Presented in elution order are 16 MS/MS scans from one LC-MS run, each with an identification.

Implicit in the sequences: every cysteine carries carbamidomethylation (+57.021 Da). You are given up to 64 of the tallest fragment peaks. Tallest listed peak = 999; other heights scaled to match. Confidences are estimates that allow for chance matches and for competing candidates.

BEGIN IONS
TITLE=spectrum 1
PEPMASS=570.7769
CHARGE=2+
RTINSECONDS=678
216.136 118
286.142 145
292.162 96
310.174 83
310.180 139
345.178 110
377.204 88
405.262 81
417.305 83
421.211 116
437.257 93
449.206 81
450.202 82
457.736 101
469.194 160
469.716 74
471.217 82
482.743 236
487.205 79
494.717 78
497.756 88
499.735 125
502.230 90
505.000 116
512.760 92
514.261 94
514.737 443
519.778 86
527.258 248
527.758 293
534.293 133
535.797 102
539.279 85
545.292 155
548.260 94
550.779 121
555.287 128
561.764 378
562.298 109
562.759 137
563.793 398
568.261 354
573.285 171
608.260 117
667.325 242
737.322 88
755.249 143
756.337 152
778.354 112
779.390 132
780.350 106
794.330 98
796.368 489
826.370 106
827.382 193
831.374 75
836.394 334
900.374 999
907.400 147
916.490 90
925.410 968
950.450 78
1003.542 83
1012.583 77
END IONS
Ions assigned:
310.174  y2
568.261  y4
667.325  y5
796.368  y6
925.410  y7
527.258  y8 2+
216.136  b2
345.178  b3
573.285  b5
831.374  b7
292.162  y2-H2O
421.211  y3-H2O
778.354  y6-H2O
907.400  y7-H2O
555.287  b5-H2O
545.292  a5
561.764  parent-H2O 2+
487.205  internal EEVE
527.758  y8 2+ 13C
Best candidate: SKEEVEEYK
Confidence: probable, 90%

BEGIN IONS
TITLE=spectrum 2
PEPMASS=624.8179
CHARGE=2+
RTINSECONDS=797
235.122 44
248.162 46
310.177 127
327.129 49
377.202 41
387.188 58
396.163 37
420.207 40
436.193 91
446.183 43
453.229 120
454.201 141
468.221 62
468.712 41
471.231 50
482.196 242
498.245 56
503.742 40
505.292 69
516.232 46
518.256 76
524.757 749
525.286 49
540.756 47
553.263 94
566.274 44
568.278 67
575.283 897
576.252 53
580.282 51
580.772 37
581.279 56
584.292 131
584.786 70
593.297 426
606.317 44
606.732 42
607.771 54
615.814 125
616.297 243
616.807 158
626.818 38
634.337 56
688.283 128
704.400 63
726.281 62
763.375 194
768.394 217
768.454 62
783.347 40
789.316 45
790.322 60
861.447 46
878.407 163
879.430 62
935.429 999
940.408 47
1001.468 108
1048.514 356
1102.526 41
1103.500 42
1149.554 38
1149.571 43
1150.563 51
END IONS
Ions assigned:
248.162  y2
377.202  y3
505.292  y4
634.337  y5
763.375  y6
878.407  y7
935.429  y8
468.221  y8 2+
1048.514  y9
524.757  y9 2+
1149.571  y10
575.283  y10 2+
1001.468  b9
1102.526  b10
566.274  y10-H2O 2+
615.814  parent-H2O 2+
616.297  parent-NH3 2+
387.188  internal EEK
516.232  internal EEKE
Best candidate: VTLGDEEKETK
Confidence: confident, 99%

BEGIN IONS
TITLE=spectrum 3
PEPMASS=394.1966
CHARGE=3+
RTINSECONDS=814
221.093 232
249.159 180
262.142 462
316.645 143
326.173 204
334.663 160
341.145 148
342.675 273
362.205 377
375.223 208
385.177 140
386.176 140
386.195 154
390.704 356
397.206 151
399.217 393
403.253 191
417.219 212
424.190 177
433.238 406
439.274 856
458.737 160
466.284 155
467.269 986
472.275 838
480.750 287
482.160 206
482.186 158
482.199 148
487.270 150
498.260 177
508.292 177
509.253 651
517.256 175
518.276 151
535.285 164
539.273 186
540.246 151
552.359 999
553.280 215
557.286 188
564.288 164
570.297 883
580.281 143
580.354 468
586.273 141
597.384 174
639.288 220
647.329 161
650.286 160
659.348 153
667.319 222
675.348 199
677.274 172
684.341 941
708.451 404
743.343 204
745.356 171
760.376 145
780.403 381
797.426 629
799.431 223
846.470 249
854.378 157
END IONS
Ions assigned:
362.205  y3
433.238  y4
570.297  y5
684.341  y6
342.675  y6 2+
797.426  y7
399.217  y7 2+
480.750  y8 2+
509.253  y9 2+
221.093  b2
553.280  y5-NH3
667.319  y6-NH3
780.403  y7-NH3
390.704  y7-NH3 2+
424.190  internal HASQ
Best candidate: YGYLNHASQK
Confidence: confident, 99%
Probably mixed in: GRPGVIKPIDK (3+, m/z 393.91): y2 262.142, y3 375.223, b5 467.269, y4 472.275, b6 580.354, b7 708.451

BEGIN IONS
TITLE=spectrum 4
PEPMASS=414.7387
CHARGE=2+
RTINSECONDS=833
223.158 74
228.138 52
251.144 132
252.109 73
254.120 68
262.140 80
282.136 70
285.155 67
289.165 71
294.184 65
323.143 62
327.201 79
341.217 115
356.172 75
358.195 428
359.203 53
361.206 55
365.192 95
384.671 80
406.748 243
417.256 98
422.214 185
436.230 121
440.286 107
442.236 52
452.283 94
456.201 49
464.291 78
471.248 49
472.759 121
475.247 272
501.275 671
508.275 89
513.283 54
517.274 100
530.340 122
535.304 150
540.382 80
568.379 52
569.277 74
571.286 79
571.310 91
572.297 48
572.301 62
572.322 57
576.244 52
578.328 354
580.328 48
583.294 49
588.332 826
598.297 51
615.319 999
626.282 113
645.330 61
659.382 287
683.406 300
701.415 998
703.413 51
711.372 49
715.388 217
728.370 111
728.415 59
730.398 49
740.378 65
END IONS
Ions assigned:
294.184  y2
464.291  y4
578.328  y5
715.388  y6
358.195  y6 2+
365.192  b3
436.230  b4
535.304  b5
223.158  a2
Best candidate: IHNAVFK
Confidence: probable, 95%
Probably mixed in: KLLNVDK (2+, m/z 415.26): y2 262.140, y3 361.206, y4 475.247, b5 568.379, y5 588.332, b6 683.406, y6 701.415

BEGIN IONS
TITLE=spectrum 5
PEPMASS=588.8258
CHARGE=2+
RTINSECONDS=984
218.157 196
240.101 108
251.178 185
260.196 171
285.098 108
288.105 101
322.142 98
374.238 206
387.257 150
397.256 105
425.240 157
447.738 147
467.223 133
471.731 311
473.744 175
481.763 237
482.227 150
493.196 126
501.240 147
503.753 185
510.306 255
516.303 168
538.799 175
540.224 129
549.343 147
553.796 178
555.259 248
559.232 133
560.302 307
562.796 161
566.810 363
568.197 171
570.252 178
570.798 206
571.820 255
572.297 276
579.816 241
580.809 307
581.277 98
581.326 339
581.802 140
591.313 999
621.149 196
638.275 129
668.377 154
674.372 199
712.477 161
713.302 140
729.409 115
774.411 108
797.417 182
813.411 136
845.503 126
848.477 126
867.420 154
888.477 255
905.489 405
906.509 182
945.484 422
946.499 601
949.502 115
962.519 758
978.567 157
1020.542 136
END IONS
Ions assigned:
848.477  y7
962.519  y9
481.763  y9 2+
905.489  b9
510.306  y4-NH3
668.377  y6-NH3
888.477  y8-NH3
945.484  y9-NH3
579.816  parent-H2O 2+
322.142  internal YSA
Best candidate: TIGGYSAVRPR
Confidence: probable, 90%

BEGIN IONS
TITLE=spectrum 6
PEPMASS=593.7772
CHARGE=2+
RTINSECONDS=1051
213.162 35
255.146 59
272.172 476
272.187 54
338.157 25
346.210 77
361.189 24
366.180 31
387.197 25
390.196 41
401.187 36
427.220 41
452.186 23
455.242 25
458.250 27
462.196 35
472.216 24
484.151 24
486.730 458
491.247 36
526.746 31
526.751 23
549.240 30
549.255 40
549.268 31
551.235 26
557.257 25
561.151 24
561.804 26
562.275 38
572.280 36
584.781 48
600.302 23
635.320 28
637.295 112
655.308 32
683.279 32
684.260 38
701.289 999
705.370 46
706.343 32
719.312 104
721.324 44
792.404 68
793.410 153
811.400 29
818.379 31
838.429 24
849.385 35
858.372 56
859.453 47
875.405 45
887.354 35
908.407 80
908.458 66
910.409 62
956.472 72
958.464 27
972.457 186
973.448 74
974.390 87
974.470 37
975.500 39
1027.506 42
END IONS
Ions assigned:
272.172  y2
387.197  y3
572.280  y5
719.312  y6
818.379  y7
875.405  y8
972.457  y9
486.730  y9 2+
255.146  y2-NH3
401.187  y7-NH3 2+
811.400  y8-CH4SO
858.372  y8-NH3
908.458  y9-CH4SO
584.781  parent-H2O 2+
Best candidate: DVPGVM[+15.9949]NADPR
Confidence: confident, 99%

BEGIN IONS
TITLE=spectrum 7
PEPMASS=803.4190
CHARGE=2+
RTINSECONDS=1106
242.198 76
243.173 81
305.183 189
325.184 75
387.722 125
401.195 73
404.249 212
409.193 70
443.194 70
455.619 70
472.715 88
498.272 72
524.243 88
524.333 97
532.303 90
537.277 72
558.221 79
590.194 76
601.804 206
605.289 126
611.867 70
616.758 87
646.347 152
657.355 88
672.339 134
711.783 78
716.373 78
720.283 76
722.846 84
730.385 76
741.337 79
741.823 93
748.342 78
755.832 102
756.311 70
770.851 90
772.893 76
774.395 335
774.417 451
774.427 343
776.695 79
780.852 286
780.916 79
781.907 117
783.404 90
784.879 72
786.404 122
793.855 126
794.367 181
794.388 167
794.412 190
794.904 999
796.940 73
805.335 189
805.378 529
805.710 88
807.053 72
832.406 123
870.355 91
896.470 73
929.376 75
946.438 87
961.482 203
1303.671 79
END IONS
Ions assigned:
305.183  y3
404.249  y4
532.303  y5
646.347  y6
832.406  y8
498.272  b4
774.427  b6
601.804  b10 2+
716.373  y13-H2O 2+
242.198  a2
794.412  parent-H2O 2+
794.904  parent-NH3 2+
Best candidate: RINNYLGENQVGTK
Confidence: probable, 90%

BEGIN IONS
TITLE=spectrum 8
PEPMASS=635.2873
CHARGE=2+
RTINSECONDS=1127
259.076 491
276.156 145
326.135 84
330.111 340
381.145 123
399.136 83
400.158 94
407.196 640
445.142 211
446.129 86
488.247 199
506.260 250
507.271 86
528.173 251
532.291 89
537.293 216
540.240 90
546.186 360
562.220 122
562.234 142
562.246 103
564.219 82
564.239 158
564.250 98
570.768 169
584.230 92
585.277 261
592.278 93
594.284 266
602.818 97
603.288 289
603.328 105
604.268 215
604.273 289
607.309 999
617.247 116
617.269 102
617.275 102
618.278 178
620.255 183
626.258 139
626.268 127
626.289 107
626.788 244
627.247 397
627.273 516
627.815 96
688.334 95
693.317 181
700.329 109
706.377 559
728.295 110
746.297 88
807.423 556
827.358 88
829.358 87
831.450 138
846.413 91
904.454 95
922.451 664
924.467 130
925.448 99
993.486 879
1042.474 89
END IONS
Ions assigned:
276.156  y2
407.196  y3
506.260  y4
607.309  y5
706.377  y6
807.423  y7
922.451  y8
993.486  y9
570.768  y10 2+
488.247  y4-H2O
562.246  y10-NH3 2+
259.076  b2-H2O
330.111  b3-H2O
445.142  b4-H2O
546.186  b5-H2O
746.297  b7-H2O
603.288  parent-CH4SO 2+
626.289  parent-H2O 2+
Best candidate: EM[+15.9949]ADTVTVMEK
Confidence: confident, 99%

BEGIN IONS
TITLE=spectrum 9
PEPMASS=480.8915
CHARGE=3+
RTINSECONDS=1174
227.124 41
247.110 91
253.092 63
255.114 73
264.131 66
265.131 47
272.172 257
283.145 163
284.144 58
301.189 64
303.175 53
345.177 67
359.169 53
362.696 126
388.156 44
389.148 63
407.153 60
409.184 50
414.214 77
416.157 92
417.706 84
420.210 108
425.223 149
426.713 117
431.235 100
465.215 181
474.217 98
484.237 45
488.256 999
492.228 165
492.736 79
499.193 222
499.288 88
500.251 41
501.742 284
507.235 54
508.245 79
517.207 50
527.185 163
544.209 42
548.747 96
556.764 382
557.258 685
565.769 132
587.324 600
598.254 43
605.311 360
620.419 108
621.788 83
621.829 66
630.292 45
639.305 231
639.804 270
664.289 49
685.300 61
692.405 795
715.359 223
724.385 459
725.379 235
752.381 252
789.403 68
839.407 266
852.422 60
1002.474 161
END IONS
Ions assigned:
303.175  y3
431.235  y4
488.256  y5
587.324  y6
724.385  y7
362.696  y7 2+
839.407  y8
420.210  y8 2+
1002.474  y9
501.742  y9 2+
565.769  y10 2+
639.305  y11 2+
598.254  b10 2+
414.214  y4-NH3
492.736  y9-H2O 2+
556.764  y10-H2O 2+
557.258  y10-NH3 2+
630.292  y11-H2O 2+
283.145  a2
253.092  internal DH
407.153  internal QYD
409.184  internal DHVG
416.157  internal YDH
639.804  y11 2+ 13C
Best candidate: YFQYDHVGQGAR
Confidence: confident, 99%

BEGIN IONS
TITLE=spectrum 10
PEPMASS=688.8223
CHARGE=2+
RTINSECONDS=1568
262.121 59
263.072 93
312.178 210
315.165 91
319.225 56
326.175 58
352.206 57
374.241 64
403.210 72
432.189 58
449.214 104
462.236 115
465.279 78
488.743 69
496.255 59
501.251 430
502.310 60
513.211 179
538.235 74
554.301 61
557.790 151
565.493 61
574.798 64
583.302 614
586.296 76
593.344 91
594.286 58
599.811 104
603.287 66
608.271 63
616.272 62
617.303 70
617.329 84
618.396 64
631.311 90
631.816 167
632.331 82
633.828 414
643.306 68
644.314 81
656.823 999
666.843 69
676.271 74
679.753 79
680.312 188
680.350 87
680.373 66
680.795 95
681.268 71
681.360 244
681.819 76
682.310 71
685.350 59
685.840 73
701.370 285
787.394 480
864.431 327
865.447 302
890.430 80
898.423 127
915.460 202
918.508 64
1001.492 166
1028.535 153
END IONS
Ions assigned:
312.178  y2
554.301  y4
701.370  y5
864.431  y6
1001.492  y7
501.251  y7 2+
557.790  y8 2+
631.311  y9 2+
263.072  b2
513.211  b4
676.271  b5
449.214  b4-CH4SO
656.823  parent-CH4SO 2+
680.312  parent-NH3 2+
Best candidate: DM[+15.9949]IHYFIEHR
Confidence: confident, 99%

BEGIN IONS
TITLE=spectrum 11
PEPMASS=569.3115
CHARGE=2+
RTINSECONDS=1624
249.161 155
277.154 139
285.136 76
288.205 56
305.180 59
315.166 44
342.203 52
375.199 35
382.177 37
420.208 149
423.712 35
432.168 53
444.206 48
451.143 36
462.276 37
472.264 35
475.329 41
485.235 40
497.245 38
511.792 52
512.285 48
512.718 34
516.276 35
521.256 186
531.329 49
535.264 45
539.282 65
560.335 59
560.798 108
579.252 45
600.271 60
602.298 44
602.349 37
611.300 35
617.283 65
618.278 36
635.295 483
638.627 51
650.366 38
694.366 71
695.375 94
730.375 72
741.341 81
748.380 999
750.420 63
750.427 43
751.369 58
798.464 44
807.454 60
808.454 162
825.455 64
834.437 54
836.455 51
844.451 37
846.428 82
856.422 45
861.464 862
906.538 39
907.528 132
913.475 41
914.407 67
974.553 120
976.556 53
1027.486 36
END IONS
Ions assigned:
305.180  y3
420.208  y4
521.256  y5
635.295  y6
748.380  y7
861.464  y8
974.553  y9
277.154  b2
617.283  y6-H2O
730.375  y7-H2O
249.161  a2
560.798  parent-NH3 2+
432.168  internal NTDT
444.206  internal INTD
Best candidate: YLIINTDTGK
Confidence: confident, 99%

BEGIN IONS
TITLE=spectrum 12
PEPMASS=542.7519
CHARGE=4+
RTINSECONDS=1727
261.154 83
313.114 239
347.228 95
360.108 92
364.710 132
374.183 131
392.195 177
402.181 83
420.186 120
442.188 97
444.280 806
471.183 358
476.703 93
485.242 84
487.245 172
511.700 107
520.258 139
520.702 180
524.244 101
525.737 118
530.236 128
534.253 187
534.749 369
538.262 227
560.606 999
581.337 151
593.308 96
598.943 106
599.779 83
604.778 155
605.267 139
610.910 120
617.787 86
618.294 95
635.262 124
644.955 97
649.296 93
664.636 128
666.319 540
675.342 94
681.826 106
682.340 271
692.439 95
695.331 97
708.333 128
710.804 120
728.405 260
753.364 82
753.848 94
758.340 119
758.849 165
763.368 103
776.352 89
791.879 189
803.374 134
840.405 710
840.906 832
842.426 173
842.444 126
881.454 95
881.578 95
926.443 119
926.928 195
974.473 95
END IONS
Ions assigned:
347.228  y3
444.280  y4
581.337  y5
728.405  y6
364.710  y6 2+
617.787  y10 2+
763.368  y12 2+
791.879  y13 2+
840.405  y14 2+
560.606  y14 3+
598.943  y15 3+
471.183  b6-H2O
593.308  internal PGYKF
708.333  internal PGYKFD
618.294  y10 2+ 13C
840.906  y14 2+ 13C
Best candidate: GTGTGDPGYKFDDEFHPSLK
Confidence: confident, 99%

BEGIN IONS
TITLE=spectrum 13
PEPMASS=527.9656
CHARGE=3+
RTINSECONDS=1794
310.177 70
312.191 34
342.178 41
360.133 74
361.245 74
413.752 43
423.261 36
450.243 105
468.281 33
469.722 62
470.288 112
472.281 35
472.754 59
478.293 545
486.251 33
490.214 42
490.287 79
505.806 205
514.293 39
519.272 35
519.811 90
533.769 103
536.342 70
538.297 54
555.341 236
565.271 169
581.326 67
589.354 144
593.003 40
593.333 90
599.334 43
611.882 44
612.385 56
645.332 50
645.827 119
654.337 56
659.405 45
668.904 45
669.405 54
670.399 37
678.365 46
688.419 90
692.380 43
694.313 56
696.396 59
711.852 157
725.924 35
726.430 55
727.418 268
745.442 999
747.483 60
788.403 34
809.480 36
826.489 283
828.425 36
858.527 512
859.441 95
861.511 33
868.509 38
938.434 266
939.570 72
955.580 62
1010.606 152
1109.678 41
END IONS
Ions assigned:
514.293  y5
670.399  y6
727.418  y7
826.489  y8
939.570  y9
470.288  y9 2+
1010.606  y10
505.806  y10 2+
1109.678  y11
555.341  y11 2+
611.882  y12 2+
668.904  y13 2+
725.924  y14 2+
360.133  b3
342.178  internal NNI
612.385  y12 2+ 13C
669.405  y13 2+ 13C
726.430  y14 2+ 13C
Best candidate: MNNIVAIVGRPNVGK
Confidence: confident, 99%
Probably mixed in: TPIGVVETLK (2+, m/z 528.82): b3 312.191, y3 361.245, b5 468.281, y4 490.287, y5 589.354, y6 688.419, y7 745.442, y8 858.527, y9 955.580

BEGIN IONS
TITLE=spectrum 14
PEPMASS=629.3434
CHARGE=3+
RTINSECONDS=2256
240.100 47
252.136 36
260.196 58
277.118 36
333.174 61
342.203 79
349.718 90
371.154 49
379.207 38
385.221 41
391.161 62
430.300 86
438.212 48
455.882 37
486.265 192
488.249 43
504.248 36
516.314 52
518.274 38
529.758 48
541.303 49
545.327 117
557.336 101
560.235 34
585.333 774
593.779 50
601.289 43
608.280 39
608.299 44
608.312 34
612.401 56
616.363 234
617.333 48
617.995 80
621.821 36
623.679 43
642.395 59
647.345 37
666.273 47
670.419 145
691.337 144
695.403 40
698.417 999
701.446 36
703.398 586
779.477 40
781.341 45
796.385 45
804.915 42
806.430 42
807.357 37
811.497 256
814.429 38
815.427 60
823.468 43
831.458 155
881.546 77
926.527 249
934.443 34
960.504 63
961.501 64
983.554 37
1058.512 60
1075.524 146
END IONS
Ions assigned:
260.196  y2
430.300  y4
545.327  y5
616.363  y6
703.398  y7
831.458  y8
960.504  y9
1075.524  y10
385.221  b3
486.265  b4
585.333  b5
698.417  b6
811.497  b7
926.527  b8
814.429  y8-NH3
529.758  y10-NH3 2+
804.915  b15-H2O 2+
557.336  a5
670.419  a6
342.203  internal LID
961.501  y9 13C
Best candidate: RLDTVLIDEQSADGLLK
Confidence: confident, 99%

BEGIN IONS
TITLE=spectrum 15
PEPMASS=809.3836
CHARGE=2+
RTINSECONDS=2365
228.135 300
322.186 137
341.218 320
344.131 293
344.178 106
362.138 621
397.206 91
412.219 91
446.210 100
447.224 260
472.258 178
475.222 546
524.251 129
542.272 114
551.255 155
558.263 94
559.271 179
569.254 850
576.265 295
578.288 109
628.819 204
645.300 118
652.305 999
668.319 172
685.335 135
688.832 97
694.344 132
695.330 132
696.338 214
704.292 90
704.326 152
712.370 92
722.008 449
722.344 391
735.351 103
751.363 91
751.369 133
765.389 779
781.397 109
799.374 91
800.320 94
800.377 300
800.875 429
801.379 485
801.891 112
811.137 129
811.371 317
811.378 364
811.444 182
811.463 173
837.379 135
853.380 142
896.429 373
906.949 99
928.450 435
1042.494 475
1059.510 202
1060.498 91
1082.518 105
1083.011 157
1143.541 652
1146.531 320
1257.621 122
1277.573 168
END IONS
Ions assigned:
322.186  y2
551.255  y4
652.305  y5
765.389  y6
928.450  y7
1042.494  y8
1143.541  y9
628.819  y10 2+
362.138  b3
475.222  b4
576.265  b5
853.380  b7
735.351  y12-NH3 2+
344.131  b3-H2O
558.263  b5-H2O
447.224  a4
800.377  parent-H2O 2+
800.875  parent-NH3 2+
801.379  parent-NH3 2+ 13C
Best candidate: MTEITNYITNDFR
Confidence: confident, 99%

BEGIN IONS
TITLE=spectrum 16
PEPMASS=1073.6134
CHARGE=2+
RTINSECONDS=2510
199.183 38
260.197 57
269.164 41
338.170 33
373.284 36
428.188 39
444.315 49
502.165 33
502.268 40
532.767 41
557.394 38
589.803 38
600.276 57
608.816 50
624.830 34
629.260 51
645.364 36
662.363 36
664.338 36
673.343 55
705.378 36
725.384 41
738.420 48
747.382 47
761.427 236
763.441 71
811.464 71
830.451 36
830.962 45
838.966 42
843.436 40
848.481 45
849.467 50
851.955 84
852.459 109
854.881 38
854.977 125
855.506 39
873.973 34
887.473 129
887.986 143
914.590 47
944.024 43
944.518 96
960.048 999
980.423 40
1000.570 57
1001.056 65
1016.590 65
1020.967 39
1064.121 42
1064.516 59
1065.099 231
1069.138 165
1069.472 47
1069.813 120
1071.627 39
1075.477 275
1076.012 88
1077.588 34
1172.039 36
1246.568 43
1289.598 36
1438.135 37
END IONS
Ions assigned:
260.197  y2
373.284  y3
444.315  y4
557.394  y5
1071.627  y10
811.464  y15 2+
854.977  y16 2+
960.048  y18 2+
1016.590  y19 2+
662.363  b6
761.427  b7
851.955  b16 2+
887.473  b17 2+
944.024  b18 2+
1000.570  b19 2+
830.451  b8-H2O
608.816  b12-NH3 2+
673.343  b13-NH3 2+
843.436  b16-NH3 2+
1065.099  parent-NH3 2+
852.459  b16 2+ 13C
Best candidate: NIPISHVSNIASEINLAIIK
Confidence: confident, 99%

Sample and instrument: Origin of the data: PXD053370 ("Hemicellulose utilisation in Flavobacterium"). Organism of origin: Flavobacterium sp. F52. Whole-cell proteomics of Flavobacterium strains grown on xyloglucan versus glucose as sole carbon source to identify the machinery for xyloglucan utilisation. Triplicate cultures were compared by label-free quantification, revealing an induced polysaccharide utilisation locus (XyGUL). Experimental condition: material: whole cells; medium: minimal A medium with glucose. The sample was digested using trypsin. Note that the instrument was Orbitrap Fusion.